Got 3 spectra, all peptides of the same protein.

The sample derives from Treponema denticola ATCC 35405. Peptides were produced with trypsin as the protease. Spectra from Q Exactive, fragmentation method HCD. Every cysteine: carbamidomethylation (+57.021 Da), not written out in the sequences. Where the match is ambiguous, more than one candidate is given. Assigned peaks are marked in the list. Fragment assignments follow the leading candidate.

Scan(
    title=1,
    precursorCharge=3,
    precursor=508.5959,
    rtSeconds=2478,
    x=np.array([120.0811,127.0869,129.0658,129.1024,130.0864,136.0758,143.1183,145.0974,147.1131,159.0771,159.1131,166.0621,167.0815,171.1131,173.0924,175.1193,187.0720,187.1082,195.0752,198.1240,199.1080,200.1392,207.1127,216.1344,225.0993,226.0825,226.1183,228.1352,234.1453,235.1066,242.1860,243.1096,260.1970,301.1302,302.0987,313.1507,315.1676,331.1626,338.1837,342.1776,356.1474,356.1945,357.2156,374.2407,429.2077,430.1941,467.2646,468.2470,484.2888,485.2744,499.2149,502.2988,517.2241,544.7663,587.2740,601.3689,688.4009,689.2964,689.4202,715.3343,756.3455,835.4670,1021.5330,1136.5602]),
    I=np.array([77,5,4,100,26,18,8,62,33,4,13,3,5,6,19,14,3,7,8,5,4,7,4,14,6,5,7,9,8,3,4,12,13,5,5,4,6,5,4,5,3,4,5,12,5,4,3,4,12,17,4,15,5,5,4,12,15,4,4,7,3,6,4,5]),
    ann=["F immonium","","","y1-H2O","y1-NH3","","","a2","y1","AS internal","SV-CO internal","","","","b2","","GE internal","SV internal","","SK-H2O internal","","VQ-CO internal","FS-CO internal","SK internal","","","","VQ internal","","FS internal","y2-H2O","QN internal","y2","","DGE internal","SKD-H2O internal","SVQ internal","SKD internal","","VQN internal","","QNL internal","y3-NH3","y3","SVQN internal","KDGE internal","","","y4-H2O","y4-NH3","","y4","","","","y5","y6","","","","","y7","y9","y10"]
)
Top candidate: TASKDGEFSVQNLK
Assignment confidence: 0.99

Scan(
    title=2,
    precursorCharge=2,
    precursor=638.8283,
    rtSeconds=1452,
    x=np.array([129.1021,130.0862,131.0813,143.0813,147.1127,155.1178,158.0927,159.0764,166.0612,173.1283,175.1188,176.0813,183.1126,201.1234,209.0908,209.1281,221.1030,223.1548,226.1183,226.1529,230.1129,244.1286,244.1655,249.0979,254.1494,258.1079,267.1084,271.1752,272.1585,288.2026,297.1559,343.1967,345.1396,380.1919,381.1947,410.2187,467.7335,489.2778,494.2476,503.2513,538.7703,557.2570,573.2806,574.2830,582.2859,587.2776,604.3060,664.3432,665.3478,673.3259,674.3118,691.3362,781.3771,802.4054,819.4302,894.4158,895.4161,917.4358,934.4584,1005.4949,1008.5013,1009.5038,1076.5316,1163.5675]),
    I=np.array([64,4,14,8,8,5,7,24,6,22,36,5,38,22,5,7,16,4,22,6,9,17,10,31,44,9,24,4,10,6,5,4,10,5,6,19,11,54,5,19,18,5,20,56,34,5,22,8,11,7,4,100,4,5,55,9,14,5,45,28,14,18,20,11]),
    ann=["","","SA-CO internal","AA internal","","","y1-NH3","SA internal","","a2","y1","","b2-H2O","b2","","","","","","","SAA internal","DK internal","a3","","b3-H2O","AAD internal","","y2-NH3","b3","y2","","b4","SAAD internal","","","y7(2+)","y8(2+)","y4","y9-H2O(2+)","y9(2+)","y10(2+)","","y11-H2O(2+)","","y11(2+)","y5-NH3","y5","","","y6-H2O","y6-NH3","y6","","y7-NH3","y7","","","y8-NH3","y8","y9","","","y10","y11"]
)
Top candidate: LSAADKSDSNLR
Assignment confidence: 0.99

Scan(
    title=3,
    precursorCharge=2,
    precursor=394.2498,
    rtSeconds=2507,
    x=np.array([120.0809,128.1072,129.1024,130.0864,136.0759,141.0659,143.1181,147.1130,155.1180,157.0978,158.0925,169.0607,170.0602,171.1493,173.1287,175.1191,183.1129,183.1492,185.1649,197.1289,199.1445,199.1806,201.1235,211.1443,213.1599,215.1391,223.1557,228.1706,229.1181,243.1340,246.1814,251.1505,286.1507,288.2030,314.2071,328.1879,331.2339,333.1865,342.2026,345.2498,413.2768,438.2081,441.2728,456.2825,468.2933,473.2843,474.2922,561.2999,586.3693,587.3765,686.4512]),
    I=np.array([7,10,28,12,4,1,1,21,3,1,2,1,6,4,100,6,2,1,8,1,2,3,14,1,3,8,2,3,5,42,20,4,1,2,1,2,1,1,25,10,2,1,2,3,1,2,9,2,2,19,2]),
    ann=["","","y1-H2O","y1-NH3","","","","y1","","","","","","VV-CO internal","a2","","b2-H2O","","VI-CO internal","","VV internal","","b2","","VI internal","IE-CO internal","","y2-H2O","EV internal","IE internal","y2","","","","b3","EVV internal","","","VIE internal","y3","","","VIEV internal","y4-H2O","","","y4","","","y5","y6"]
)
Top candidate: TVIEVVK
Assignment confidence: 0.99

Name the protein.
Methyl-accepting chemotaxis domain protein (TDE_0169, Q73RC1).

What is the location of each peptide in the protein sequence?
TASKDGEFSVQNLK (59-72), LSAADKSDSNLR (88-99), TVIEVVK (492-498).

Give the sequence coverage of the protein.
6% coverage, from 33 of 552 residues.